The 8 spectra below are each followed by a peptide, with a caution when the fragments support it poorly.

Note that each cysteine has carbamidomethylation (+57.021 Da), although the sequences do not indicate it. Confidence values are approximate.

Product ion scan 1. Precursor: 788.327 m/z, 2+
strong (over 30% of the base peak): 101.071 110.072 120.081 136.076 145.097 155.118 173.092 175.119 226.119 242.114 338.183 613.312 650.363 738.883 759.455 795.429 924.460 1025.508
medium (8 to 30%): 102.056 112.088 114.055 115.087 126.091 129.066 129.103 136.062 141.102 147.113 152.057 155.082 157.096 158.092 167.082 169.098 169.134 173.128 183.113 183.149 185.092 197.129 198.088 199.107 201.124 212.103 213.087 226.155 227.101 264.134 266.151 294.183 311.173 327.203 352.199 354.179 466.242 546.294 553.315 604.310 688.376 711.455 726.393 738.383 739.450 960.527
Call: TAS[Phospho]LTES[Phospho]IFQYR
Assignment confidence: fairly high
Modified residues: phosphorylation on S3 and phosphorylation on S7; Elemental formula: C63H100N16O27P2; Calculated monoisotopic mass: 1574.6419 Da; Intensity explained: 40%; Cleavages seen: 6 of 11; Protein: S-adenosyl-L-methionine-dependent methyltransferase (NCU04906, Q7S3W1); Species: Neurospora crassa; Precursor neutral mass: 1574.639 Da
Explained peaks: imm. Q (101.071) | imm. E (102.056) | imm. R-NH3 (112.088) | imm. F (120.081) | imm. Y (136.076) | a2 (145.097) | b2-H2O (155.082) | y1-NH3 (158.092) | b2 (173.092) | y1 (175.119) | b3-H3PO4 (242.114) | y2 (338.183) | y3 (466.242) | y4 (613.312) | y5 (726.393) | y7-H3PO4 (924.460) | y8-H3PO4 (1025.508)

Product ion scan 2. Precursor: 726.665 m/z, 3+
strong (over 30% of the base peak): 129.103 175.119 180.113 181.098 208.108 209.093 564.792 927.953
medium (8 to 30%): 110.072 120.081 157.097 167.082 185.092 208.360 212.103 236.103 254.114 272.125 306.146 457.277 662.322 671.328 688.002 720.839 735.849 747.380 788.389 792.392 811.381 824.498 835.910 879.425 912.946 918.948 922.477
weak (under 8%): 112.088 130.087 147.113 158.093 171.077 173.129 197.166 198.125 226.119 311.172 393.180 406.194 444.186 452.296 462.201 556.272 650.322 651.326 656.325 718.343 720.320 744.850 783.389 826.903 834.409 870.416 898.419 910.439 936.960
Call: QPPSSIEGSS[Phospho]PSRPTMFHR
Assignment confidence: medium
Close rivals: QPPSSIEGS[Phospho]SPSRPTMFHR [very low]
Protein: Polyamine acetyltransferase (NCU05291, Q7S907); Species: Neurospora crassa; Precursor neutral mass: 2176.973 Da
Explained peaks (first sequence): imm. H (110.072) | imm. R-NH3 (112.088) | imm. F (120.081) | internal-PS-CO (157.097) | y1-NH3 (158.093) | internal-PS-H2O (167.082) | y1 (175.119) | internal-PS (185.092) | a2 (198.125) | b2-H2O (208.108) | b2-NH3 (209.093) | b2 (226.119) | internal-PSS-H2O (254.114) | internal-PSS (272.125) | b3-NH3 (306.146) | b4-NH3 (393.180) | y9++ (564.792) | y12-H3PO4++ (671.328) | y12++ (720.320) | y13-H3PO4++ (735.849) | y6 (788.389) | y14-H3PO4++ (792.392) | b16-H3PO4++ (811.381) | y15-H3PO4++ (835.910) | y16-H3PO4++ (879.425) | y17-H3PO4++ (927.953)

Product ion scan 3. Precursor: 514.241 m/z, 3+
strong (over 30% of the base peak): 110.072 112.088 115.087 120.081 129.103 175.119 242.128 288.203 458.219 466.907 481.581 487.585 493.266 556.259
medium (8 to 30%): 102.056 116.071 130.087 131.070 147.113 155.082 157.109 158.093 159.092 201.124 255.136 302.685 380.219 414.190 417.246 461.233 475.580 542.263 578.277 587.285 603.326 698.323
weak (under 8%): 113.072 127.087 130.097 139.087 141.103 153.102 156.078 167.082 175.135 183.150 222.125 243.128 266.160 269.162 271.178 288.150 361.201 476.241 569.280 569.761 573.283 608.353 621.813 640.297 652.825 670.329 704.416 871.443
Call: RMTS[Phospho]PERWEIR
Assignment confidence: fairly high
Close rivals: RMT[Phospho]SPERWEIR [very low]
Modified residues: phosphorylation on S4; Elemental formula: C62H102N21O21PS; Calculated monoisotopic mass: 1539.7017 Da; Intensity explained: 46%; Cleavages seen: 7 of 10; Protein: RNA helicase (NCU06318, Q7SAB3); Species: Neurospora crassa; Precursor neutral mass: 1539.701 Da
Explained peaks (first sequence): imm. E (102.056) | imm. R-NH3 (112.088) | y1-H2O (157.109) | y1-NH3 (158.093) | imm. W (159.092) | y1 (175.119) | y2-NH3 (271.178) | b2 (288.150) | y2 (288.203) | a3 (361.201) | y5++ (380.219) | y3 (417.246) | b4-H3PO4 (458.219) | parent-H3PO4+++ (481.581) | y7++ (493.266) | internal-PERW (569.280) | b9-H3PO4++ (578.277) | y4 (603.326) | internal-PERWE (698.323) | y6-NH3 (871.443)

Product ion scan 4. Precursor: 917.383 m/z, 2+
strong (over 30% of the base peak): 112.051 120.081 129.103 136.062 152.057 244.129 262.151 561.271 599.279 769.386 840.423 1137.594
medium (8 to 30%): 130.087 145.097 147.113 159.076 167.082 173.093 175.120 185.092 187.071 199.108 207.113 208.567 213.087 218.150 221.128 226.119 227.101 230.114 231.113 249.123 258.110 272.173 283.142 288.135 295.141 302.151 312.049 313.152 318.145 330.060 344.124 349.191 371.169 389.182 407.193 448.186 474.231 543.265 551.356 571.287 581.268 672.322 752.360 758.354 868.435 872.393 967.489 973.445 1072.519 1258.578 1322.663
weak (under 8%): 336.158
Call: ASFTAGEVTNS[Phospho]QPDMAK
Assignment confidence: fairly high
Modified residues: phosphorylation on S11; Elemental formula: C73H117N20O31PS; Calculated monoisotopic mass: 1832.7652 Da; Intensity explained: 33%; Cleavages seen: 6 of 16; Protein: histone acetyltransferase (NCU09825, Q7S1R7); Species: Neurospora crassa; Precursor neutral mass: 1832.751 Da
Explained peaks: imm. F (120.081) | y1-H2O (129.103) | y1-NH3 (130.087) | y1 (147.113) | b2 (159.076) | y2 (218.150) | internal-TAG (230.114) | internal-AGE (258.110) | b3-H2O (288.135) | internal-SFT-H2O (318.145) | internal-SFT (336.158) | y3 (349.191) | b4-H2O (389.182) | b4 (407.193) | y5-H2O (543.265) | y5 (561.271) | y7-H3PO4 (758.354) | y8-H3PO4 (872.393) | y9-H3PO4 (973.445) | y10-H3PO4 (1072.519) | y12-H3PO4 (1258.578)

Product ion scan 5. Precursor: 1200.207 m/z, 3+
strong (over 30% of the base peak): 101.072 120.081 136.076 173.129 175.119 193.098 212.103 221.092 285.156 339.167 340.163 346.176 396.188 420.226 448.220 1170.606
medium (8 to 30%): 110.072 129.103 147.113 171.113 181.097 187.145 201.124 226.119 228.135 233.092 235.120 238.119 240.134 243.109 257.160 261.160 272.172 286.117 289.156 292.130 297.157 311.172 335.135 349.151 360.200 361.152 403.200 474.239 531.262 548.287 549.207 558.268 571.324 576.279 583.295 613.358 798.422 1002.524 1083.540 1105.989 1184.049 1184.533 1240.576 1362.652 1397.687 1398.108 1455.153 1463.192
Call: GGLGYQPNQYGMSPQAPHGYASS[Phospho]PAGFGQSTLHR
Assignment confidence: low
Close rivals: GGLGYQPNQYGMS[Phospho]PQAPHGYASSPAGFGQSTLHR [very low]; GGLGYQPNQYGMSPQAPHGYAS[Phospho]SPAGFGQSTLHR [very low]
Protein: RNA polymerase II degradation factor 1 (NCU07282, Q7S985); Species: Neurospora crassa; Precursor neutral mass: 3597.599 Da
Explained peaks (first sequence): imm. Q (101.072) | imm. H (110.072) | imm. F (120.081) | imm. Y (136.076) | y1 (175.119) | internal-PAG (226.119) | b3 (228.135) | a4 (257.160) | b4 (285.156) | internal-GYA (292.130) | internal-PQA (297.157) | internal-QPN (340.163) | internal-GYQ (349.151) | a5 (420.226) | b5 (448.220) | a6 (548.287) | b6-H2O (558.268) | b6 (576.279) | y7 (798.422) | y9 (1002.524) | y11 (1170.606) | y14-H3PO4 (1397.687) | y26-NH3++ (1398.108) | y28-H3PO4++ (1463.192)

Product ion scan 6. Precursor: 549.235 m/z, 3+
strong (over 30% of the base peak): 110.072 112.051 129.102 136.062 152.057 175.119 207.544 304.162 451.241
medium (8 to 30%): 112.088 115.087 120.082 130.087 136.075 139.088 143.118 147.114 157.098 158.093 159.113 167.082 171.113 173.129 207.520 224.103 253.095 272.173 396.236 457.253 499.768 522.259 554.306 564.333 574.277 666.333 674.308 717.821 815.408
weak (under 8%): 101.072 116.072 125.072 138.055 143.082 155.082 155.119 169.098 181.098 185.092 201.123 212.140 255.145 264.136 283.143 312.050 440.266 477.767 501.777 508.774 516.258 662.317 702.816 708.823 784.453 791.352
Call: LSS[Phospho]MAERPSTSDER
Assignment confidence: fairly high
Modified residues: phosphorylation on S3; Elemental formula: C61H105N20O29PS; Calculated monoisotopic mass: 1644.6815 Da; Intensity explained: 25%; Cleavages seen: 5 of 13; Protein: MHD domain-containing protein (NCU04427, Q7RZ47); Species: Neurospora crassa; Precursor neutral mass: 1644.683 Da
Explained peaks: imm. R-NH3 (112.088) | y1-NH3 (158.093) | a2 (173.129) | y1 (175.119) | b2 (201.123) | y2 (304.162) | y10++ (574.277) | y12-H3PO4++ (674.308) | y13-H3PO4++ (717.821) | y7 (791.352)

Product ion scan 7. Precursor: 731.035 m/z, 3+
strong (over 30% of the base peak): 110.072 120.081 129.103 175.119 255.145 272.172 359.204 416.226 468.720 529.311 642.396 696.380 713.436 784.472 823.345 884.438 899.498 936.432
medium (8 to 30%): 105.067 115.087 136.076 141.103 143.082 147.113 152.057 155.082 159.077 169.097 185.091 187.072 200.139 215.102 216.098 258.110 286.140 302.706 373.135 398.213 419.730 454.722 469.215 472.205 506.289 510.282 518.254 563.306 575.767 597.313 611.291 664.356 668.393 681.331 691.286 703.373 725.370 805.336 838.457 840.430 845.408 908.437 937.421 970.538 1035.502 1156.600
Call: RVNS[Phospho]ATNIVDAADAAILGSPR
Assignment confidence: fairly high
Modified residues: phosphorylation on S4; Elemental formula: C88H152N29O34P; Calculated monoisotopic mass: 2190.0794 Da; Intensity explained: 68%; Cleavages seen: 14 of 20; Protein: Ubiquitin-like protease family profile domain-containing protein (NCU01366, V5IP91); Species: Neurospora crassa; Precursor neutral mass: 2190.083 Da
Explained peaks: internal-AA-CO (115.087) | b2-NH3++ (120.081) | internal-AA (143.082) | internal-DA-CO (159.077) | y1 (175.119) | internal-SP (185.091) | internal-DA (187.072) | internal-VD (215.102) | internal-TN (216.098) | y2-NH3 (255.145) | internal-DAA (258.110) | y2 (272.172) | internal-VDA (286.140) | y3 (359.204) | internal-DAAD (373.135) | y4-H2O (398.213) | y4 (416.226) | b8-H3PO4++ (419.730) | b8++ (468.720) | b5-H3PO4 (510.282) | b9++ (518.254) | y5 (529.311) | b10++ (575.767) | b11++ (611.291) | y6 (642.396) | y7 (713.436) | y8 (784.472) | b7-H2O (805.336) | b7 (823.345) | b8-H3PO4 (838.457) | y9 (899.498) | b18-NH3++ (908.437) | b8 (936.432) | y10 (970.538) | b9 (1035.502) | y12 (1156.600)

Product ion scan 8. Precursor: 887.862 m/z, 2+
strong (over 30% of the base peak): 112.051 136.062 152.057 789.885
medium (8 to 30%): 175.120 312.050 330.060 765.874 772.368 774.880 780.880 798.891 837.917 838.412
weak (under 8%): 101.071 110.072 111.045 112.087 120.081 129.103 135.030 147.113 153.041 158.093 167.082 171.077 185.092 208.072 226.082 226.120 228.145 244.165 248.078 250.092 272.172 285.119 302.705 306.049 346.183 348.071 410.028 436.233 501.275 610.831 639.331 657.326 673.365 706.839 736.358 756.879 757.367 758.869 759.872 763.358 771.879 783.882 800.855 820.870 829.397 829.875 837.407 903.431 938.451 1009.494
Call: RASSVS[Phospho]SQS[Phospho]STTGGFR
Assignment confidence: very low
Close rivals: RASSVS[Phospho]SQSS[Phospho]TTGGFR [very low]; RASSVSS[Phospho]QSS[Phospho]TTGGFR [very low]; RASSVSS[Phospho]QS[Phospho]STTGGFR [very low]
Precursor neutral mass: 1773.709 Da
Explained peaks (first sequence): imm. Q (101.071) | imm. R-NH3 (112.087) | imm. F (120.081) | y1-NH3 (158.093) | y1 (175.120) | b2 (228.145) | y4 (436.233) | b5 (501.275) | b7-H3PO4 (657.326)

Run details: Taxon: Neurospora crassa. The peptides result from digestion with trypsin. Instrument for these spectra: Q Exactive.